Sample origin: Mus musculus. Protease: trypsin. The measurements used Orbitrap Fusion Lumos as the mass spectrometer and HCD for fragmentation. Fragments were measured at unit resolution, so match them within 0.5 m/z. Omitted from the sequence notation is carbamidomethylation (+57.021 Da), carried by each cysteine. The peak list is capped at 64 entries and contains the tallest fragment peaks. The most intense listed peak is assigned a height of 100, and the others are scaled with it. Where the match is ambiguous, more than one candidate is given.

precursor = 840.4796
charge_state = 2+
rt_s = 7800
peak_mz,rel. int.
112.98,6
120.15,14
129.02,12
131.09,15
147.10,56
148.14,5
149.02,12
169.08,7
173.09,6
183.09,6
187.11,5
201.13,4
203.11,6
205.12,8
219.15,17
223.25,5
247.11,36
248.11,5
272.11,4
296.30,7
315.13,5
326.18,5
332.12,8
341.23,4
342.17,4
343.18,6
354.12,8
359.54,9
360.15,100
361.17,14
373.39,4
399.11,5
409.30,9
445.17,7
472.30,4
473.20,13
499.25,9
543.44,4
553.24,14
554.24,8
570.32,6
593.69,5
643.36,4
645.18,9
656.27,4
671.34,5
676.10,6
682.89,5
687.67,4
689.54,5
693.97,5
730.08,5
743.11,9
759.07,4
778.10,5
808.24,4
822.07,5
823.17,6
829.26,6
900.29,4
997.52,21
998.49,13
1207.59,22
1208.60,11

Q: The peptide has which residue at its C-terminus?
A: Arginine, R.

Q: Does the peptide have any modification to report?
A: Reportable modification: yes; oxidation on M1.

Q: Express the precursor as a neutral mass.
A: Result 1678.945 Da; calc: (m/z − 1.00728) × 2.

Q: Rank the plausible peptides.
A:
1. M[Oxidation]VLLPLPAFEPLPAR: 99%

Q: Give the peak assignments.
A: y3 = 343.18, y5 = 553.24, y9 = 997.52, y9(2+) = 499.25, y11 = 1207.59, b2 = 247.11, b3 = 360.15, b4 = 473.20, b5 = 570.32, y3-NH3 = 326.18, b3-H2O = 342.17, a2 = 219.15, a3 = 332.12, a4 = 445.17, F immonium = 120.15, b3 13C = 361.17, y11 13C = 1208.60

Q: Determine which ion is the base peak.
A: Ion: b3. m/z: 360.15. Corresponds to the first 3 residues (MVL), charge 1+.

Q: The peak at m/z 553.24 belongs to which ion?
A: m/z 553.24 = y5; the last 5 residues (PLPAR), charge 1+.